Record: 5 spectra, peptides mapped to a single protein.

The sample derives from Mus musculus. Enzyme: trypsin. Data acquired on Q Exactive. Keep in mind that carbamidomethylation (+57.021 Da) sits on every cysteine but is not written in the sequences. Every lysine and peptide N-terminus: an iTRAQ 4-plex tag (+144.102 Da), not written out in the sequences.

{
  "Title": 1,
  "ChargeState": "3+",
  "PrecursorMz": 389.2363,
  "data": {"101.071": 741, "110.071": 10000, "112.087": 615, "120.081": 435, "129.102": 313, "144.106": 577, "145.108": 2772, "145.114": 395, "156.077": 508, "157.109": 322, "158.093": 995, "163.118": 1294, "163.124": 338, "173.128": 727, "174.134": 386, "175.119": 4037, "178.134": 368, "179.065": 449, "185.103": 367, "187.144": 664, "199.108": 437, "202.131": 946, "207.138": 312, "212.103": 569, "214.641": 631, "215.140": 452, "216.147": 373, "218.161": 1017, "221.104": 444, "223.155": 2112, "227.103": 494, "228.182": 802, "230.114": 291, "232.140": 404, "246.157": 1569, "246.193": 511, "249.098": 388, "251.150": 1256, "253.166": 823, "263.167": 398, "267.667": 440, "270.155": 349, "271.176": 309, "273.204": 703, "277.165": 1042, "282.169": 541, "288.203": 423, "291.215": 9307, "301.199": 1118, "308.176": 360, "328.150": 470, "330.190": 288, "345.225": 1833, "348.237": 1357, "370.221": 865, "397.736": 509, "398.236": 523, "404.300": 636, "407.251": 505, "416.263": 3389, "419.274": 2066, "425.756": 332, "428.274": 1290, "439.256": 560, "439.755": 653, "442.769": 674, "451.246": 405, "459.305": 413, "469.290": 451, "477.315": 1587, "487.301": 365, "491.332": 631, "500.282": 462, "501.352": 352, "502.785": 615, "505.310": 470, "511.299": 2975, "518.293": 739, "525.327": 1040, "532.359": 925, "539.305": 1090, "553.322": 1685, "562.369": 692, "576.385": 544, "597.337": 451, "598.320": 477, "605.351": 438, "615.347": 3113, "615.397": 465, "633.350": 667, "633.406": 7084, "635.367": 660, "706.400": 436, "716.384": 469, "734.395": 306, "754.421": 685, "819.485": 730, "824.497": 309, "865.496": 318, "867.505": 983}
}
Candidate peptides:
1) HLRPETLR, good, 95%
Peaks accounted for:
110.071 → imm. H
112.087 → imm. R-NH3
145.108 → cleaved tag
157.109 → y1-H2O+
158.093 → y1-NH3+
175.119 → y1+
267.667 → b3-NH3++
271.176 → y2-NH3+
282.169 → b1+
288.203 → y2+
308.176 → y5++
328.150 → int(PET)
439.755 → b6++
442.769 → y7++
500.282 → y4-H2O+
518.293 → y4+
597.337 → y5-H2O+
598.320 → y5-NH3+
615.347 → y5+
754.421 → y6-NH3+
867.505 → y7-NH3+

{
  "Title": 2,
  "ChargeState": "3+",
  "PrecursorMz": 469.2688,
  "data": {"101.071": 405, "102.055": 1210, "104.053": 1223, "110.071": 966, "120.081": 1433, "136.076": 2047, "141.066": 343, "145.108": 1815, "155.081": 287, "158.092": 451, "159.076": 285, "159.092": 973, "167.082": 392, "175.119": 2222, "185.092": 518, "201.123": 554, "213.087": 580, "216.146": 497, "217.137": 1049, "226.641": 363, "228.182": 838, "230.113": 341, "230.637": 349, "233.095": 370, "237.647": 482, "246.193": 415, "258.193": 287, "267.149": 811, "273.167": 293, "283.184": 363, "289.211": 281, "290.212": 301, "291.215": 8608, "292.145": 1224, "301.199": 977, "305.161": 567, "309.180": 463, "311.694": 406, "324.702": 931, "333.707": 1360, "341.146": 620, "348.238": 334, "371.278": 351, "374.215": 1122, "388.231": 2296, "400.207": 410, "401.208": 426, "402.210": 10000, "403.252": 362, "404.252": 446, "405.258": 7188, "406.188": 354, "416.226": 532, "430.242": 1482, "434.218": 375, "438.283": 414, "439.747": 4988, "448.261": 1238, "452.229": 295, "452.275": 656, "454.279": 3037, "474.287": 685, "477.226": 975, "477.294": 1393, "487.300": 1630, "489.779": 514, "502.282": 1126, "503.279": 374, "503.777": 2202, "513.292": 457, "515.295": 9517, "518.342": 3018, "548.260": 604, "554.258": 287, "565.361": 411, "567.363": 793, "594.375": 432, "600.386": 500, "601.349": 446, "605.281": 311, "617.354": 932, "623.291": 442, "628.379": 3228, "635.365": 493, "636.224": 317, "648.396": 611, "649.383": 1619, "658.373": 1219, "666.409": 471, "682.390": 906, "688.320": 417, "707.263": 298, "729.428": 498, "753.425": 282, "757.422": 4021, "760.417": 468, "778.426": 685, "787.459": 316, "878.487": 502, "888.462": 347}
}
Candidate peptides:
1) AGEIIEMINK, firm, 99%
Peaks accounted for:
102.055 → imm. E
104.053 → imm. M
145.108 → cleaved tag
216.146 → b1+
273.167 → b2+
291.215 → y1+
374.215 → a3+
388.231 → y2-NH3+
402.210 → b3+
405.258 → y2+
487.300 → a4+
515.295 → b4+
518.342 → y3+
600.386 → a5+
628.379 → b5+
649.383 → y4+
729.428 → a6+
757.422 → b6+
760.417 → y5-H2O+
778.426 → y5+
888.462 → b7+

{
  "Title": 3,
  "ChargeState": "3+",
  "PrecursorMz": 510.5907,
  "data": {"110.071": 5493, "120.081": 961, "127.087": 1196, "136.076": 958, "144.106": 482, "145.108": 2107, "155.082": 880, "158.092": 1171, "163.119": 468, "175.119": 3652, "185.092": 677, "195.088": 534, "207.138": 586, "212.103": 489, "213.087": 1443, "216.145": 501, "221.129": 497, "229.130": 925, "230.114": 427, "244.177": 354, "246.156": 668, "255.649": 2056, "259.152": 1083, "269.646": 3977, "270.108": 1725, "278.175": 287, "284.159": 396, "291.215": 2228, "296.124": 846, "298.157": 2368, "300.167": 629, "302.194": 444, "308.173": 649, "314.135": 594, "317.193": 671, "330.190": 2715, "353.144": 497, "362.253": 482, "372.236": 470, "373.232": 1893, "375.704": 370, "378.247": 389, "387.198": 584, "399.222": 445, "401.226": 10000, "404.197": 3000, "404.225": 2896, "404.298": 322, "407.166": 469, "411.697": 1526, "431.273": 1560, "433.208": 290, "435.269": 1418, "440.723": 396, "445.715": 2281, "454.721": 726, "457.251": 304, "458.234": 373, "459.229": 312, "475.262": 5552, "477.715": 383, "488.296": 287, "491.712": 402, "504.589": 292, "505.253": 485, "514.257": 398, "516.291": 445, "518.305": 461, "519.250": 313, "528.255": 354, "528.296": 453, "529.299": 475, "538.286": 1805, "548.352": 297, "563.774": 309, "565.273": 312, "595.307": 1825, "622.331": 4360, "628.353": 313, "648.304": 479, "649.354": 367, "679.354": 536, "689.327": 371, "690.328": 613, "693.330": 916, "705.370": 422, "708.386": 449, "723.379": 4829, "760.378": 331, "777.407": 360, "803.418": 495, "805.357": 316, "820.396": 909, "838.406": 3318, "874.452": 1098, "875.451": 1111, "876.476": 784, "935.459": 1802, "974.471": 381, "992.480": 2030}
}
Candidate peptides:
1) NAAHGPDTFASAAR, firm, 99%
Peaks accounted for:
110.071 → imm. H
120.081 → imm. F
127.087 → int(GP-CO)
145.108 → cleaved tag
155.082 → int(GP)
158.092 → y1-NH3+
175.119 → y1+
185.092 → int(PD-CO)
195.088 → int(HG)
212.103 → int(ASA-H2O)
213.087 → int(PD)
229.130 → y2-NH3+
230.114 → int(ASA)
246.156 → y2+
259.152 → b1+
269.646 → b4++
270.108 → int(GPD)
296.124 → int(PDT-H2O)
298.157 → b5++
300.167 → y3-NH3+
302.194 → a2+
314.135 → int(PDT)
317.193 → y3+
330.190 → b2+
373.232 → a3+
387.198 → y4-NH3+
401.226 → b3+
404.197 → b7++
404.225 → y4+
407.166 → int(HGPD)
445.715 → b8-H2O++
454.721 → b8++
457.251 → y5-H2O+
458.234 → y5-NH3+
459.229 → y9-H2O++
475.262 → y5+
504.589 → precursor-H2O+++
519.250 → b9-H2O++
528.255 → b9++
538.286 → b4+
563.774 → b10++
565.273 → y11++
595.307 → b5+
622.331 → y6+
705.370 → y7-H2O+
723.379 → y7+
820.396 → y8-H2O+
838.406 → y8+
935.459 → y9+
974.471 → y10-H2O+
992.480 → y10+

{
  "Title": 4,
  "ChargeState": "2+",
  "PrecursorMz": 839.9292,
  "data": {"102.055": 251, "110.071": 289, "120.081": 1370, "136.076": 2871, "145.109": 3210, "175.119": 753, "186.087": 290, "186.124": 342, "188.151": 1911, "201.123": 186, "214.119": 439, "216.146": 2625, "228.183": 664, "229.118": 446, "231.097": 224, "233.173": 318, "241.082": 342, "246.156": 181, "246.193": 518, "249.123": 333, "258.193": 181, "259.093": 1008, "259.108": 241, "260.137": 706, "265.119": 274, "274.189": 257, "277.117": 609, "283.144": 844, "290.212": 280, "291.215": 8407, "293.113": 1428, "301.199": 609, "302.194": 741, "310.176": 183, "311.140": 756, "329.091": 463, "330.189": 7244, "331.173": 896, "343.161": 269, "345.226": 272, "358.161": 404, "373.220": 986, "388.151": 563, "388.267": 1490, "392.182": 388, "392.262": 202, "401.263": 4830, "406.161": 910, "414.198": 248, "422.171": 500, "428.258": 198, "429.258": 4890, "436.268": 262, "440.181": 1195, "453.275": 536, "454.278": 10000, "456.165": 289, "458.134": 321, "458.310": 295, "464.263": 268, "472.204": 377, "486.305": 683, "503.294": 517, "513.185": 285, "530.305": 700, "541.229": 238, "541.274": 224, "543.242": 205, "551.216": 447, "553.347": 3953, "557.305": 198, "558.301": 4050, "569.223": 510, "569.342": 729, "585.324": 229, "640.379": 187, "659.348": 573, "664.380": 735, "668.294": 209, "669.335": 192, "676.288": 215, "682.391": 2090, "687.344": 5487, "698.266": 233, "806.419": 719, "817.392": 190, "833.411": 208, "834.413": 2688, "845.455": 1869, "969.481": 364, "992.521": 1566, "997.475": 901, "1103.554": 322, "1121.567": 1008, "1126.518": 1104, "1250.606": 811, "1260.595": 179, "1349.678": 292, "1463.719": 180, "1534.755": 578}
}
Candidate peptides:
1) ANVEEFYEVYK, firm, 99%
Peaks accounted for:
102.055 → imm. E
120.081 → imm. F
136.076 → imm. Y
145.109 → cleaved tag
186.124 → int(NV-CO)
188.151 → a1+
201.123 → int(VE-CO)
214.119 → int(NV)
216.146 → b1+
229.118 → int(VE)
231.097 → int(EE-CO)
241.082 → int(EE-H2O)
249.123 → int(EF-CO)
259.093 → int(EE)
259.108 → int(EF-H2O)
265.119 → int(YE-CO)
274.189 → y1-NH3+
277.117 → int(EF)
283.144 → int(FY-CO)
291.215 → y1+
293.113 → int(YE)
302.194 → a2+
311.140 → int(FY)
330.189 → b2+
343.161 → int(NVE)
358.161 → int(VEE)
388.151 → int(EEF-H2O)
392.182 → int(YEV)
401.263 → a3+
406.161 → int(EEF)
422.171 → int(EFY-H2O)
429.258 → b3+
436.268 → y2-H2O+
440.181 → int(EFY)
454.278 → y2+
472.204 → int(NVEE)
530.305 → a4+
541.274 → b4-NH3+
553.347 → y3+
558.301 → b4+
569.223 → int(EEFY)
659.348 → a5+
664.380 → y4-H2O+
669.335 → b5-H2O+
682.391 → y4+
687.344 → b5+
806.419 → a6+
817.392 → b6-NH3+
834.413 → b6+
845.455 → y5+
969.481 → a7+
992.521 → y6+
997.475 → b7+
1103.554 → y7-H2O+
1121.567 → y7+
1126.518 → b8+
1250.606 → y8+
1349.678 → y9+
1463.719 → y10+

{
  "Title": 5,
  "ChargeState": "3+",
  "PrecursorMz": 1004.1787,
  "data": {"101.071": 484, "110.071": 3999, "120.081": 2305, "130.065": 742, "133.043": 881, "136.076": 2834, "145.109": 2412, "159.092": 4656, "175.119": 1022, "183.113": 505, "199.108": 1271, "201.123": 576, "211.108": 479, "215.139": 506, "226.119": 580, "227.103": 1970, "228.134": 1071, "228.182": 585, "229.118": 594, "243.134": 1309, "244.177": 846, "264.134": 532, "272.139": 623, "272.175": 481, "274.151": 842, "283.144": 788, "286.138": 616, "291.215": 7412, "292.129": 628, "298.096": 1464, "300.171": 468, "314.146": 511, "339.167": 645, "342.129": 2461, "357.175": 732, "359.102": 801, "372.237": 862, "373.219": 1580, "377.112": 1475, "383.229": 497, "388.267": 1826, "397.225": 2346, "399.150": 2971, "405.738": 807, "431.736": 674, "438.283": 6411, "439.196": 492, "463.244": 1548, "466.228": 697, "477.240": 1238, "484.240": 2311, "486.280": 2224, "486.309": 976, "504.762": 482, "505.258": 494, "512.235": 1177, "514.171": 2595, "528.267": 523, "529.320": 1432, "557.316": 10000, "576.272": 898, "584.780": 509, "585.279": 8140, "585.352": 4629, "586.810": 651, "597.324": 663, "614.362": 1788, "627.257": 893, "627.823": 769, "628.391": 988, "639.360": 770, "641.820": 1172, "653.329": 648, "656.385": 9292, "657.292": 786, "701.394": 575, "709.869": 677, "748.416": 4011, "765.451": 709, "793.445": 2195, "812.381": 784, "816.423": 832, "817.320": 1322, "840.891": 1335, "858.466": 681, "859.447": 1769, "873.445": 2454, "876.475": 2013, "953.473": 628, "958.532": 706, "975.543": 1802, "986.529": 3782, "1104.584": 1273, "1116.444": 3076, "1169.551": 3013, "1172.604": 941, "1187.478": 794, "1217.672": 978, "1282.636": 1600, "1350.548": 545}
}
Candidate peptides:
1) VQNAVHCTDLPEDGLLEVQYFFK, firm, 99%
Peaks accounted for:
101.071 → imm. Q
110.071 → imm. H
120.081 → imm. F
133.043 → imm. C(cam)
136.076 → imm. Y
145.109 → cleaved tag
199.108 → int(PE-CO)
201.123 → int(DL-CO)
215.139 → int(LE-CO)
227.103 → int(PE)
228.134 → int(VQ)
229.118 → int(DL)
243.134 → int(LE)
244.177 → b1+
264.134 → int(QY-CO)
286.138 → int(DGL)
291.215 → y1+
292.129 → int(QY)
298.096 → int(HC)
314.146 → int(QNA)
339.167 → int(EVQ-H2O)
342.129 → int(PED)
357.175 → int(EVQ)
359.102 → int(CTD-H2O)
372.237 → b2+
377.112 → int(CTD)
397.225 → b6++
399.150 → int(PEDG)
438.283 → y2+
439.196 → int(QYF)
477.240 → b7++
486.280 → b3+
512.235 → int(PEDGL)
514.171 → int(HCTD)
529.320 → a4+
557.316 → b4+
576.272 → b9-H2O++
585.279 → b9++
585.352 → y3+
628.391 → a5+
639.360 → b5-NH3+
641.820 → b10++
656.385 → b5+
748.416 → y4+
765.451 → a6+
793.445 → b6+
812.381 → b13++
816.423 → y12++
840.891 → b14++
859.447 → y5-NH3+
876.475 → y5+
953.473 → b7+
975.543 → y6+
1104.584 → y7+
1169.551 → b9+
1217.672 → y8+
1282.636 → b10+

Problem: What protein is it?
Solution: Nucleoside diphosphate kinase homolog 7 (Nme7, Q9QXL8).

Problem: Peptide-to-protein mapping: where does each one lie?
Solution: AGEIIEMINK (125-134), NAAHGPDTFASAAR (222-235), ANVEEFYEVYK (298-308), HLRPETLR (354-361), VQNAVHCTDLPEDGLLEVQYFFK (369-391).

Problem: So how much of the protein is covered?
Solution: A total of 66 of 395 residues (17%).